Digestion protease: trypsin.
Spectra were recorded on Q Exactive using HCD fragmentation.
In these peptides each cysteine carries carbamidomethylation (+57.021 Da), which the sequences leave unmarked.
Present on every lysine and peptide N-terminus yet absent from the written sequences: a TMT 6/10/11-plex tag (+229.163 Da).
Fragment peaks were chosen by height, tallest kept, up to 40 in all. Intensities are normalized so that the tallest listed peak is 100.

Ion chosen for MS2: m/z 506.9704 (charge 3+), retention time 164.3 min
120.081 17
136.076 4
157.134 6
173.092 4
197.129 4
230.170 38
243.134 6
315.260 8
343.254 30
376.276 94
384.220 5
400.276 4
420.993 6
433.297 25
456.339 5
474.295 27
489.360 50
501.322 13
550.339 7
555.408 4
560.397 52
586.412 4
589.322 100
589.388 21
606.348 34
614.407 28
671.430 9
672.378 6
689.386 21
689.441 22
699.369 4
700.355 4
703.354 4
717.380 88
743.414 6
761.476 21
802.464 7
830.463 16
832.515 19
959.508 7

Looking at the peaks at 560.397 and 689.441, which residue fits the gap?
Subtraction gives 129.044, which matches the residue mass of glutamate (E) (129.043).

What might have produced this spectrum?
LMDQLEALK (confidence 99%)

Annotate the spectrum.
230.17  whole tag
243.13  internal-LE
315.26  a1
343.25  b1
376.28  y1
474.30  b2
489.36  y2
560.40  y3
589.32  b3
671.43  y4-H2O
689.39  a4
689.44  y4
699.37  b4-H2O
700.36  b4-NH3
717.38  b4
802.46  a5
830.46  b5
959.51  b6

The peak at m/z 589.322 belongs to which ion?
For m/z 589.322, the assignment is b3: the first 3 residues (LMD), charge 1+.

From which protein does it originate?
Vacuolar protein sorting-associated protein VTA1 homolog (VTA1, Q9NP79), residues 63 to 71.

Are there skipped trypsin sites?
There are none.